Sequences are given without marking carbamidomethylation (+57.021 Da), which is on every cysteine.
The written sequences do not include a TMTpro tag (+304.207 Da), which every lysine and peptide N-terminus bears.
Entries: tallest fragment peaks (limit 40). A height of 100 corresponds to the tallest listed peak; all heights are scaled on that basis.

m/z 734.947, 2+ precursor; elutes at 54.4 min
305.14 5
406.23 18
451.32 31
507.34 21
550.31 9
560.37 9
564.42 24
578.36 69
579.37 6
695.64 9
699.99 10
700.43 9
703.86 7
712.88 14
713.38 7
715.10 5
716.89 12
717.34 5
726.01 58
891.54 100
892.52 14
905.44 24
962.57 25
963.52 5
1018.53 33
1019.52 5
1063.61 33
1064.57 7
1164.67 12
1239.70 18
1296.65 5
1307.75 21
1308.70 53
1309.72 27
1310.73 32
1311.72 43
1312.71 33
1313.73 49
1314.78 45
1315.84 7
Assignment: TTAPTELK
Match confidence: 99%
Alternatives: -
Modified residues: only the fixed ones | Monoisotopic mass: 1467.8794 Da | Share of listed intensity explained: 54% | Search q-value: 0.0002 | Organism: Streptomyces formicae | Order not shown by the fragments: P4-E6
Ions assigned:
- 451.32: y1
- 564.42: y2
- 891.54: y5
- 962.57: y6
- 1063.61: y7
- 406.23: b1
- 507.34: b2
- 578.36: b3
- 905.44: b6
- 1018.53: b7
- 560.37: b3-H2O
- 550.31: a3
- 726.01: precursor-H2O^2
- 579.37: b3+i
- 892.52: y5+i
- 963.52: y6+i
- 1019.52: b7+i
- 1064.57: y7+i

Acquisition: Origin (species): Streptomyces formicae. Peptides were generated by digestion with trypsin. The instrument was Orbitrap Eclipse, and the fragmentation method was CID. Fragments were measured at unit resolution, so match them within 0.5 m/z.